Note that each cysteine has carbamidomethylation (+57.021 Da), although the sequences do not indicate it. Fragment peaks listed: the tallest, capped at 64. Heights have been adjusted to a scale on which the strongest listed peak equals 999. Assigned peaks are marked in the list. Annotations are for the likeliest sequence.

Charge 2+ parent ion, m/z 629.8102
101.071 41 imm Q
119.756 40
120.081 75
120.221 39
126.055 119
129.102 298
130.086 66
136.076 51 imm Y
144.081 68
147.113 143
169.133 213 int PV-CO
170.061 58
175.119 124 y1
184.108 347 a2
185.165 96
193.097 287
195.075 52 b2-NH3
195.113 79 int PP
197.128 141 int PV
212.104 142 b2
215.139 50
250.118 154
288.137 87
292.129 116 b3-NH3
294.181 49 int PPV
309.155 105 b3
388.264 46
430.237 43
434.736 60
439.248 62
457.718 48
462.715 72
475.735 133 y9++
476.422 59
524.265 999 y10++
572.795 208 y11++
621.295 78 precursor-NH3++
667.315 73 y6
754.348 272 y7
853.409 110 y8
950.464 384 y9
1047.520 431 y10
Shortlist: {"NPPPVSGGSQYR": "confident"}
Molecular formula: C54H83N17O18; Error: -3.5 ppm; Share of listed intensity explained: 68%; From protein: Fibrinogen beta chain (LOC106578170, A0A1S3NAJ7); Residues: 56-67; Organism: Salmo salar; Observed mass: 1257.606 Da; Order taken from the database: G7-Y11

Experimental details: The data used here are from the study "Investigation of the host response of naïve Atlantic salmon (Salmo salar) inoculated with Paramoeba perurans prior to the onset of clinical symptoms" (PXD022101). Sample source (organism): Salmo salar. Digest: trypsin. MS instrument: Q Exactive | fragmentation: HCD.